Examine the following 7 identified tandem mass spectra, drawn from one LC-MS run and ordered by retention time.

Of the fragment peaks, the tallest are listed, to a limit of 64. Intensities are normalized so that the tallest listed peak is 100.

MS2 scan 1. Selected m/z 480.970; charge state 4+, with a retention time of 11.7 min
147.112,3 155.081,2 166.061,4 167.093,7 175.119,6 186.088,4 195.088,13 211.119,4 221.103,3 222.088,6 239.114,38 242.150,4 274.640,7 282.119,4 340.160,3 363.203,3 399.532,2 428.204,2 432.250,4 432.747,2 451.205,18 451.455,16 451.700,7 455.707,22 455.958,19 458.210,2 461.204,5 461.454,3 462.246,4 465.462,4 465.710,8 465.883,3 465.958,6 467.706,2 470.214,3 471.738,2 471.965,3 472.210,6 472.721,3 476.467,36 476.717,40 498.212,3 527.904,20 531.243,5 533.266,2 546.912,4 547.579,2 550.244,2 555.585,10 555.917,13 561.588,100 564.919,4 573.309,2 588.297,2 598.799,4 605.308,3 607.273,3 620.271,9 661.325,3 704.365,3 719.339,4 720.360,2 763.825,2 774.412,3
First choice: THTGERPFGC(+57.02)TEC(+57.02)GRR - confident, 99%
Modifications: carbamidomethylation on C10 and carbamidomethylation on C13; Molecular formula: C76H121N29O26S2; Theoretical neutral mass: 1919.8479 Da; Bonds covered: 8 of 15; Protein: Zinc finger protein 771 (ZNF771, Q7L3S4); Location: 84-99
Fragment assignments: 175.119 = y1+; 211.119 = a2+; 221.103 = b2-H2O+; 239.114 = b2+; 274.640 = y4++; 340.160 = b3+; 455.707 = y15++++; 455.958 = y15++++ isotope; 465.883 = y11+++; 476.467 = prec-H2O++++; 476.717 = prec-NH3++++; 498.212 = y8++; 527.904 = y13+++; 531.243 = y4-NH3+; 561.588 = y14+++; 607.273 = y15+++; 620.271 = y10++

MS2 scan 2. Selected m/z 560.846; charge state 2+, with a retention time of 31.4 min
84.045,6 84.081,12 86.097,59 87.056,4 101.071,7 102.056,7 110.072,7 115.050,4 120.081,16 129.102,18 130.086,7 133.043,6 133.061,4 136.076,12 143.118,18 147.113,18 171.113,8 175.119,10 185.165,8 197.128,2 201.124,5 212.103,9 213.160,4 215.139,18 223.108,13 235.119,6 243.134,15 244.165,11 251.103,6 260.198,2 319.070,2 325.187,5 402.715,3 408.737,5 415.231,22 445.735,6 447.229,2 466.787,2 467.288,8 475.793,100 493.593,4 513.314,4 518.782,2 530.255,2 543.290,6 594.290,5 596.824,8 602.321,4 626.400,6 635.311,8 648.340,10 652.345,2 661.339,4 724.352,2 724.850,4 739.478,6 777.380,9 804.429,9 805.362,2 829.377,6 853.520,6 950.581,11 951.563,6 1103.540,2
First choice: GLPNLITHKK - confident, 99%
Modifications: none; Molecular formula: C51H89N15O13; Theoretical neutral mass: 1119.6764 Da; Bonds covered: 6 of 9; Protein: Zinc finger protein 800 (ZNF800, Q2TB10); Location: 80-89
Fragment assignments: 84.081 = imm(K-NH3); 86.097 = imm(L/I); 87.056 = imm(N); 110.072 = imm(H); 129.102 = y1-H2O+; 130.086 = y1-NH3+; 143.118 = a2+; 147.113 = y1+; 171.113 = b2+; 197.128 = int. IT-H2O; 212.103 = int. PN; 215.139 = int. IT; 325.187 = int. LPN; 415.231 = b8-NH3++; 466.787 = y8-H2O++; 475.793 = y8++; 513.314 = y4+; 626.400 = y5+; 739.478 = y6+; 853.520 = y7+; 950.581 = y8+

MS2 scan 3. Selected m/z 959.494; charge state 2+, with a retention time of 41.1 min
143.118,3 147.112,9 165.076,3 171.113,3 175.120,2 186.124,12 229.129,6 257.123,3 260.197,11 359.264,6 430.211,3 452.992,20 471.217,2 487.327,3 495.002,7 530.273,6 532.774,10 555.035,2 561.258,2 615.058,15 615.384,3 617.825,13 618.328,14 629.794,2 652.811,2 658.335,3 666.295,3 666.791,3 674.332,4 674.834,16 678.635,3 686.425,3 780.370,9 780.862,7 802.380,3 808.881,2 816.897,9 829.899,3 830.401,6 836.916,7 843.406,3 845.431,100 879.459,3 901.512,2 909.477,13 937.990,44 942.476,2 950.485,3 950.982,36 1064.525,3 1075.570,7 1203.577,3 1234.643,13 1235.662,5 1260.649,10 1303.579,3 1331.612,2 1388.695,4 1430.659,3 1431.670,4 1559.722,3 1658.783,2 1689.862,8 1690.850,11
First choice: (+43.01)-GKPGFQGQSSSQAQQVIK - confident, 99%
Modifications: carbamylation on the N-terminus; Molecular formula: C81H132N26O28; Theoretical neutral mass: 1916.9704 Da; Bonds covered: 12 of 17; Protein: Zinc finger and BTB domain-containing protein 21 (ZBTB21, Q9ULJ3); Location: 642-659
Fragment assignments: 147.112 = y1+; 229.129 = b2+; 257.123 = int. QQ; 260.197 = y2+; 359.264 = y3+; 430.211 = int. PGFQ; 487.327 = y4+; 530.273 = b5+; 615.384 = y5+; 658.335 = b6+; 686.425 = y6+; 780.370 = b15++; 829.899 = b16++; 830.401 = b16++ isotope; 836.916 = y16-NH3++; 843.406 = b8+; 845.431 = y16++; 901.512 = y8+; 909.477 = y17++; 950.485 = prec-H2O++; 950.982 = prec-NH3++; 1075.570 = y10+; 1260.649 = y12+; 1303.579 = b13+; 1388.695 = y13+; 1431.670 = b14+; 1559.722 = b15+; 1658.783 = b16+; 1689.862 = y16+

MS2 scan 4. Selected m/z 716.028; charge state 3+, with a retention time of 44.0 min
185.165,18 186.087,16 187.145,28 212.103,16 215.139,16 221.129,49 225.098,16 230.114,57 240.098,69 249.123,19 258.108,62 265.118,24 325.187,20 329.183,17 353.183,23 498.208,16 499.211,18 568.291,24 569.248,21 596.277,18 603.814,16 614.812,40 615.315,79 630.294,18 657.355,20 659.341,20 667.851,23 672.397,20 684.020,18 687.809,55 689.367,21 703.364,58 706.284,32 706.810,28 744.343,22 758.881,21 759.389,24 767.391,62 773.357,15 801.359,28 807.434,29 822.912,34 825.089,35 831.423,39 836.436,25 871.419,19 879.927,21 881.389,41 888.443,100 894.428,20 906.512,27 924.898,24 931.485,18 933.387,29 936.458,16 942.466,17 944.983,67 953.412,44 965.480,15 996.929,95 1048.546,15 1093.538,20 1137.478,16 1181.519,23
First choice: EQINQQAQLQEFGQSNRK - confident, 99%
Modifications: none; Molecular formula: C89H144N30O32; Theoretical neutral mass: 2145.0563 Da; Bonds covered: 10 of 17; Protein: Ubiquitin carboxyl-terminal hydrolase 34 (USP34, Q70CQ2); Location: 1251-1268
Fragment assignments: 186.087 = int. GQ; 230.114 = a2+; 240.098 = b2-H2O+; 258.108 = b2+; 353.183 = b3-H2O+; 603.814 = y10++; 615.315 = y5-NH3+; 689.367 = y6+; 703.364 = y12++; 758.881 = y13-NH3++; 759.389 = y13-NH3++ isotope; 767.391 = y13++; 822.912 = y14-NH3++; 831.423 = y14++; 836.436 = y7+; 879.927 = y15-NH3++; 888.443 = y15++; 944.983 = y16++; 965.480 = y8+; 1093.538 = y9+

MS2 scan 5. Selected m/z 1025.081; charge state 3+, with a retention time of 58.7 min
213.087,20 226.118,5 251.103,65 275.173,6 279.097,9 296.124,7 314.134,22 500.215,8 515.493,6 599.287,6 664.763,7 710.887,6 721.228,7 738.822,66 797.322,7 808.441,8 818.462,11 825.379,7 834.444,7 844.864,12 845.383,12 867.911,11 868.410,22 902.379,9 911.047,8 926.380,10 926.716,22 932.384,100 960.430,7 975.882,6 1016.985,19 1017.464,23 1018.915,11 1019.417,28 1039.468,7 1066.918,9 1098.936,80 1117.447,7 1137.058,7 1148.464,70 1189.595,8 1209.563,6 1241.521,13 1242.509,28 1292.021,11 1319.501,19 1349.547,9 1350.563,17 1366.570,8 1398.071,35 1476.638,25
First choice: DYPDTWVC(+57.02)SM(+15.99)NPDPEQDRC(+57.02)EASEQK - probable, 90%
Modifications: carbamidomethylation on C8, oxidation on M10 and carbamidomethylation on C19; Molecular formula: C125H185N35O50S3; Theoretical neutral mass: 3072.2172 Da; Bonds covered: 9 of 24; Protein: ATPase MORC2 (MORC2, Q9Y6X9); Location: 518-542
Fragment assignments: 213.087 = int. PD; 251.103 = a2+; 275.173 = y2+; 279.097 = b2+; 296.124 = int. PDT-H2O; 314.134 = int. PDT; 500.215 = int. PDTW; 599.287 = int. PDTWV; 738.822 = y12++; 844.864 = y14++; 932.384 = y23+++; 1018.915 = y17++; 1019.417 = prec-NH3+++; 1098.936 = y18++; 1148.464 = y19++; 1241.521 = y20++; 1349.547 = y22++; 1398.071 = y23++; 1476.638 = y12+

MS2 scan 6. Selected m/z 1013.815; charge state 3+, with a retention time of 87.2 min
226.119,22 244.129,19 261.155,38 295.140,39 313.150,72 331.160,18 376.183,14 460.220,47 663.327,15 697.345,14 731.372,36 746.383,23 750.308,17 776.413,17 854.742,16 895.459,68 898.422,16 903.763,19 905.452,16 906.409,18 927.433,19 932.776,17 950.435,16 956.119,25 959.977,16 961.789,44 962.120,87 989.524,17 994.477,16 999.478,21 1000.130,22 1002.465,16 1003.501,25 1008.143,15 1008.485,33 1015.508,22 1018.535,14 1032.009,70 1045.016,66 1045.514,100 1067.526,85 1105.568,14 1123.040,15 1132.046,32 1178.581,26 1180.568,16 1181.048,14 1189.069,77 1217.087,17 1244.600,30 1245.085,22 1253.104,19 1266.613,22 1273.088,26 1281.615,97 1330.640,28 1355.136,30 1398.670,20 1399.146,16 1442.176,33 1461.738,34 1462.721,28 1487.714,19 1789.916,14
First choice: (+43.01)-ISSFGQNEAGSEPHIEAHSLELSSLDNK - confident, 99%
Modifications: carbamylation on the N-terminus; Molecular formula: C128H199N37O49; Theoretical neutral mass: 3038.4217 Da; Bonds covered: 18 of 27; Protein: AT-rich interactive domain-containing protein 4A (ARID4A, P29374); Location: 809-836
Fragment assignments: 226.119 = b2-H2O+; 244.129 = b2+; 261.155 = y2+; 313.150 = b3-H2O+; 331.160 = b3+; 376.183 = y3+; 460.220 = b4-H2O+; 663.327 = y6+; 776.413 = y7+; 895.459 = y16++; 903.763 = y25+++; 905.452 = y8+; 906.409 = b8+; 932.776 = y26+++; 959.977 = y17++; 961.789 = y27+++; 962.120 = y27+++ isotope; 994.477 = y18-H2O++; 1002.465 = b19-H2O++; 1003.501 = y18++; 1008.143 = prec-NH3+++; 1008.485 = prec-NH3+++ isotope; 1018.535 = y9+; 1032.009 = y19++; 1067.526 = y20++; 1105.568 = y10+; 1123.040 = y21-H2O++; 1132.046 = y21++; 1180.568 = y22-NH3++; 1189.069 = b22++; 1244.600 = y23-NH3++; 1253.104 = y23++; 1273.088 = y24-NH3++; 1281.615 = y24++; 1355.136 = y25++; 1398.670 = y26++; 1442.176 = y27++; 1789.916 = y16+

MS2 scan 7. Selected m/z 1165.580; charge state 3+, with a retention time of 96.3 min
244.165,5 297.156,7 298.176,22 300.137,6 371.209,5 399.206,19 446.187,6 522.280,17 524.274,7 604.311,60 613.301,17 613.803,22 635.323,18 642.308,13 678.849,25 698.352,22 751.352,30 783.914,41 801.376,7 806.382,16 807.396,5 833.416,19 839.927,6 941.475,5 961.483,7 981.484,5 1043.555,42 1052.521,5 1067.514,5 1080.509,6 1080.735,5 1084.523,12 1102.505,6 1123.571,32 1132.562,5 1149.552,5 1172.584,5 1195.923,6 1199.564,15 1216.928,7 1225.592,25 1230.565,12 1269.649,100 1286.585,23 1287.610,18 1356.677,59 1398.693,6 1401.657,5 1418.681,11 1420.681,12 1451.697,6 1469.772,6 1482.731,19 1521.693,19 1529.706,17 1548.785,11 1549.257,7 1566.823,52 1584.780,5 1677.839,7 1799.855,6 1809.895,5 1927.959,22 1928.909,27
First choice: AMPVPTTPEFQSPVTTDQPISPEPITQPSC(+57.02)IK at M+1 - probable, 90%
Modifications: carbamidomethylation on C30; Molecular formula: C154H245N37O51S2; Theoretical neutral mass: 3492.7157 Da; Bonds covered: 16 of 31; Protein: Mediator of DNA damage checkpoint protein 1 (MDC1, Q14676); Location: 1691-1722
Fragment assignments: 298.176 = int. VPT; 300.137 = b3+; 371.209 = a4+; 399.206 = b4+; 446.187 = int. TTDQ; 522.280 = y9++; 524.274 = int. PISPE; 604.311 = y5+; 635.323 = y11++; 642.308 = int. PVTTDQ; 678.849 = y12++; 698.352 = b7+; 783.914 = y14++; 833.416 = y7+; 1043.555 = y9+; 1172.584 = y10+; 1199.564 = b11+; 1269.649 = y11+; 1286.585 = b12+; 1356.677 = y12+; 1398.693 = y25++; 1469.772 = y13+; 1482.731 = b14+; 1548.785 = y14-H2O+; 1566.823 = y14+; 1677.839 = y15-NH3+; 1799.855 = b17+; 1809.895 = y16+

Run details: The analysed material came from Homo sapiens. The study identifies SUMO-2 target proteins whose SUMOylation changes under replication stress in human cells. U2OS cells expressing His10-SUMO-2 were treated with hydroxyurea for 0, 2 or 24 hours, with parental U2OS cells as purification control, in five biological replicates; a site-specific approach mapped SUMO-2 acceptor lysines. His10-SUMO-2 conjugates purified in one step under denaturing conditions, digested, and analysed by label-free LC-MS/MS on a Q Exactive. Conditions of this sample: strain: U2OS; treatment: untreated; time: 0 h; extract: His10-SUMO-2 conjugate purification (denaturing). The digestion used trypsin. Ions fragmented via HCD.